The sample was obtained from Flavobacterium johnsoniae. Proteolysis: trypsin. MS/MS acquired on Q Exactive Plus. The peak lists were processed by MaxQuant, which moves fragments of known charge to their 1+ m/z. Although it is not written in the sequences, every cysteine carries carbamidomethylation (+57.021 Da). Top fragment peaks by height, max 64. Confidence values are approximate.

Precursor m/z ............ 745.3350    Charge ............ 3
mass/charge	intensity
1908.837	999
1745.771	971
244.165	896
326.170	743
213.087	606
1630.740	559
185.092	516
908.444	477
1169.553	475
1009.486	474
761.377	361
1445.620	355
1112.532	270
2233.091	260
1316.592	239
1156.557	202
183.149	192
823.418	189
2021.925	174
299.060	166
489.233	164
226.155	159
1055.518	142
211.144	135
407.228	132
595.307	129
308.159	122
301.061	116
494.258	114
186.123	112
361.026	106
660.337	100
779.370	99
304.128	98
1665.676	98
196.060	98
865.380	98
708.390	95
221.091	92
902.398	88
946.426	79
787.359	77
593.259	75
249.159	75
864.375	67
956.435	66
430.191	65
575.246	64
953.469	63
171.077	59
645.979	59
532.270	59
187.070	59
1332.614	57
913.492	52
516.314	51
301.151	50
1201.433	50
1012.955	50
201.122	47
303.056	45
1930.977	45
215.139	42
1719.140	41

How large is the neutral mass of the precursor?
Computed: 2232.983 Da. Method: (m/z − 1.00728) × 3.

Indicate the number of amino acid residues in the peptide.
The peptide is 19 residues long.

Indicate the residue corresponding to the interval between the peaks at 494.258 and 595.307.
The separation is 101.049, consistent with threonine (T) at residue mass 101.048.

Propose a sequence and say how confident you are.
{"DPLYN[Deamidated]GKECFGEDLTSYPK": "highly likely"}

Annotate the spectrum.
y2 at 244.165, y3 at 407.228, y4 at 494.258, y5 at 595.307, y6 at 708.390, y7 at 823.418, y9 at 1009.486, y10 at 1156.557, y11 at 1316.592, y12 at 1445.620, y13²⁺ at 787.359, y14 at 1630.740, y15 at 1745.771, y16 at 1908.837, y17 at 2021.925, b2 at 213.087, b3 at 326.170, b4 at 489.233, y2-H2O at 226.155, y15-H2O²⁺ at 864.375, b3-H2O at 308.159, a2 at 185.092, int. PL-CO at 183.149, int. GK at 186.123, int. GE at 187.070, int. PL at 211.144, int. LT at 215.139, int. N[Deamidated]GK at 301.151, int. N[Deamidated]GKE at 430.191

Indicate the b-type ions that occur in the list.
b2, b3 and b4.

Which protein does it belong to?
Uncharacterized conserved protein YbbC, DUF1343 family (SAMN05444388_102378, A0A1M5J472), residues 311 to 329; the same sequence is also encoded elsewhere (other genes: 1).

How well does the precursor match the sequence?
The expected m/z is 745.3368, making the error -2.4 ppm.